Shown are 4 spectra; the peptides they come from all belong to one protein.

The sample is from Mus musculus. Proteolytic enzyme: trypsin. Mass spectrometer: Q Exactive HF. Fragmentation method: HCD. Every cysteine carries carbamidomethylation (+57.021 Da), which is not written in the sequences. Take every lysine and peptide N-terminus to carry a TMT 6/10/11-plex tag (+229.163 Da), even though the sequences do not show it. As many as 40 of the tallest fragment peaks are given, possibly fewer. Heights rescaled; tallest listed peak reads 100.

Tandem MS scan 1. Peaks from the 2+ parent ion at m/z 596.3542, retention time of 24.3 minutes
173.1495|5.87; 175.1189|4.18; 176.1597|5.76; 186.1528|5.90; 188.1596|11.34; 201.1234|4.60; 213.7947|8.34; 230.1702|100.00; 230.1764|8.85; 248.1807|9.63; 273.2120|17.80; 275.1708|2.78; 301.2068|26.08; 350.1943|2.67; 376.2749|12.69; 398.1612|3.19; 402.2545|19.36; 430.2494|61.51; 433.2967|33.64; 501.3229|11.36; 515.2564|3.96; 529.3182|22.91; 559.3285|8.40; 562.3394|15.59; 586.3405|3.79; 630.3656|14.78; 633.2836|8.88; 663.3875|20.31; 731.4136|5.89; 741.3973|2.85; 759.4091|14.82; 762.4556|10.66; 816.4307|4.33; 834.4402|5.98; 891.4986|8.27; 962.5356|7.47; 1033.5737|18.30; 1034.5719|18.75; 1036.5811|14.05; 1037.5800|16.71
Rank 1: AEVTEGK (prob. 0.99)
Explained peaks:
  230.1702 whole tag
  430.2494 b2
  433.2967 y2
  301.2068 b1
  529.3182 b3
  663.3875 y4
  402.2545 a2
  273.2120 a1
  562.3394 y3
  759.4091 b5
  630.3656 b4
  376.2749 y1
  501.3229 a3
  762.4556 y5
  891.4986 y6
  731.4136 a5
  201.1234 internal VT
  816.4307 b6
  741.3973 b5-H2O

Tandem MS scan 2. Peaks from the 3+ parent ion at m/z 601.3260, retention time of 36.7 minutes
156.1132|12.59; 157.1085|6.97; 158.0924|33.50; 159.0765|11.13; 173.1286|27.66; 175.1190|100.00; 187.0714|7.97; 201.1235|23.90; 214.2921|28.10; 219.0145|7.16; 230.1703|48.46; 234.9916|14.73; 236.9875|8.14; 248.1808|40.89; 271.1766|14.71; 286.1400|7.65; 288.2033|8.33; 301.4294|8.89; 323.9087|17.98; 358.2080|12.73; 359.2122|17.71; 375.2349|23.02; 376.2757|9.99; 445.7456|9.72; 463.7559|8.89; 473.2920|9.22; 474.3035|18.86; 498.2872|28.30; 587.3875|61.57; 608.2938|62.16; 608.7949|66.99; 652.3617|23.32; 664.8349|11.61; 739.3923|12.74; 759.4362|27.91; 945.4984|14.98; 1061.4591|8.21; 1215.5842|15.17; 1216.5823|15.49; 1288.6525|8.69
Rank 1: ERPGSTGEGDLVSLR (prob. 0.99)
Explained peaks:
  175.1190 y1
  608.7949 b10++ isotope
  608.2938 b10++
  587.3875 y5
  230.1703 whole tag
  158.0924 y1-NH3
  498.2872 b2-NH3
  759.4362 y7
  173.1286 internal SL-CO
  201.1235 internal SL
  652.3617 b4-NH3
  375.2349 y3
  474.3035 y4
  359.2122 b1
  1216.5823 b10 isotope
  1215.5842 b10
  945.4984 y9
  271.1766 y2-NH3
  739.3923 b5-NH3
  358.2080 y3-NH3
  664.8349 b11++
  159.0765 internal TG
  288.2033 y2
  187.0714 internal GE
  286.1400 internal GDL
  157.1085 y1-H2O

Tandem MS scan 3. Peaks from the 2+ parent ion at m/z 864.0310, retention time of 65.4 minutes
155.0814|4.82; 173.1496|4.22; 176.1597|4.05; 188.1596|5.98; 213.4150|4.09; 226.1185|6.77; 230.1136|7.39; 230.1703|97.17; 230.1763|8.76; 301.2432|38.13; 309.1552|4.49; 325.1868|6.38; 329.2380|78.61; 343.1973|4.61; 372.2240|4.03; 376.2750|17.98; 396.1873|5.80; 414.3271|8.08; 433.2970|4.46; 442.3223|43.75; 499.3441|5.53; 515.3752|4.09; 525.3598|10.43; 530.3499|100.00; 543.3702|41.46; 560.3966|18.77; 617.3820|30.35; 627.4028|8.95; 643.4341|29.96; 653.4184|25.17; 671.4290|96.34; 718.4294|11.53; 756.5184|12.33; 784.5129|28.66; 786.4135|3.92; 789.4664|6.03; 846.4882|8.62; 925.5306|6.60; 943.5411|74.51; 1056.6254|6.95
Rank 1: VITQIPGATSPGK (prob. 0.99)
Explained peaks:
  530.3499 y3
  230.1703 whole tag
  671.4290 b4
  329.2380 b1
  943.5411 y8
  442.3223 b2
  543.3702 b3
  301.2432 a1
  617.3820 y4
  643.4341 a4
  784.5129 b5
  653.4184 b4-H2O
  376.2750 y1
  756.5184 a5
  718.4294 y5
  525.3598 b3-H2O
  846.4882 y7
  414.3271 a2
  230.1136 internal TQ
  1056.6254 y9
  226.1185 internal PGA
  925.5306 y8-H2O
  325.1868 internal ITQ-H2O
  789.4664 y6
  155.0814 internal PG
  343.1973 internal ITQ
  433.2970 y2
  515.3752 a3

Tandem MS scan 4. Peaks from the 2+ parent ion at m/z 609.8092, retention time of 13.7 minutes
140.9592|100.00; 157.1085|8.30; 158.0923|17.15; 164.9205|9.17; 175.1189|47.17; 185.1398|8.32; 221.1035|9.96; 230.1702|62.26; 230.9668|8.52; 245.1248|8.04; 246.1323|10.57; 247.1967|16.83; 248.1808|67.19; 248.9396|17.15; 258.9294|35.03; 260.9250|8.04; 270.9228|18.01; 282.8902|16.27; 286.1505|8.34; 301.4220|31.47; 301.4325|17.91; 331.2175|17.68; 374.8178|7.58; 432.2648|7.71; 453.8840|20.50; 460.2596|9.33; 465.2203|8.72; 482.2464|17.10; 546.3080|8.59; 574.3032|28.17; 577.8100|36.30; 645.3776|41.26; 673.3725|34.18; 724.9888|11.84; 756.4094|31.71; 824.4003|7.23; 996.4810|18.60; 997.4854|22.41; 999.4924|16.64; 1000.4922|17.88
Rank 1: TENVM[Oxidation]HSR (prob. 0.99)
Explained peaks:
  230.1702 whole tag
  175.1189 y1
  645.3776 a4
  577.8100 precursor-CH4SO++
  673.3725 b4
  756.4094 b5-CH4SO
  574.3032 b3
  331.2175 b1
  158.0923 y1-NH3
  482.2464 y4-CH4SO
  460.2596 b2
  546.3080 a3
  157.1085 y1-H2O
  245.1248 y2-NH3
  432.2648 a2
  824.4003 y7-CH4SO

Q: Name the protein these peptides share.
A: G protein-regulated inducer of neurite outgrowth 1 (Gprin1, Q3UNH4).

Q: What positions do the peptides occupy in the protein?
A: TENVMHSR (206-213), ERPGSTGEGDLVSLR (215-229), AEVTEGK (452-458), VITQIPGATSPGK (567-579).

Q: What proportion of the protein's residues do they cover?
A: In residues: 43 of 932, or 5%.